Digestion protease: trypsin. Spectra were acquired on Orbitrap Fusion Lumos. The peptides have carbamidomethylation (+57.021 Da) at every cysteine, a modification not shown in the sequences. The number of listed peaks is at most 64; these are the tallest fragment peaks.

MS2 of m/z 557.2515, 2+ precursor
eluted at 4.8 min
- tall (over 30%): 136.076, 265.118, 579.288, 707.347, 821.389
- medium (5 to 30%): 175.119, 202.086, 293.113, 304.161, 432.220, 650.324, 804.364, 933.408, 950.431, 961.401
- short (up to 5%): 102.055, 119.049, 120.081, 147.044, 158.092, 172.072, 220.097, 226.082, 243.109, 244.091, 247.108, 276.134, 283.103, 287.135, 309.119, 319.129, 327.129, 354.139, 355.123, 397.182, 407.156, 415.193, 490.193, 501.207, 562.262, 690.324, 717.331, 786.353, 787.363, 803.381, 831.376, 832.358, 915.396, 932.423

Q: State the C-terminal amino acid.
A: Residue: arginine (R).

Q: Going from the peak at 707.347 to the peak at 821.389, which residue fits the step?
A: Difference 114.042, in line with asparagine (N) (residue mass 114.043).

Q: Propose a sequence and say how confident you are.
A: YENGAFQER - 99%

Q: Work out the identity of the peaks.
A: 175.119 (y1 +R) | 304.161 (y2 +E) | 432.220 (y3 +Q) | 579.288 (y4 +F) | 650.324 (y5 +A) | 707.347 (y6 +G) | 821.389 (y7 +N) | 950.431 (y8 +E) | 293.113 (b2 +YE) | 407.156 (b3 +N) | 158.092 (y1-17) | 287.135 (y2-17) | 415.193 (y3-17) | 562.262 (y4-17) | 690.324 (y6-17) | 803.381 (y7-18) | 804.364 (y7-17) | 932.423 (y8-18) | 933.408 (y8-17) | 265.118 (a2) | 172.072 (int NG) | 226.082 (int EN-18) | 243.109 (int NGA) | 244.091 (int EN) | 276.134 (int FQ) | 102.055 (imm(E)) | 120.081 (imm(F)) | 136.076 (imm(Y))

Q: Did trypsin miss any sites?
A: None were missed.

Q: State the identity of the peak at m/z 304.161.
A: Assignment for m/z 304.161: y2, i.e. the last 2 residues (ER), charge 1+.

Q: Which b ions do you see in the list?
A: b2 and b3.

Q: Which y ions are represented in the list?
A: y1, y2, y3, y4, y5, y6, y7 and y8.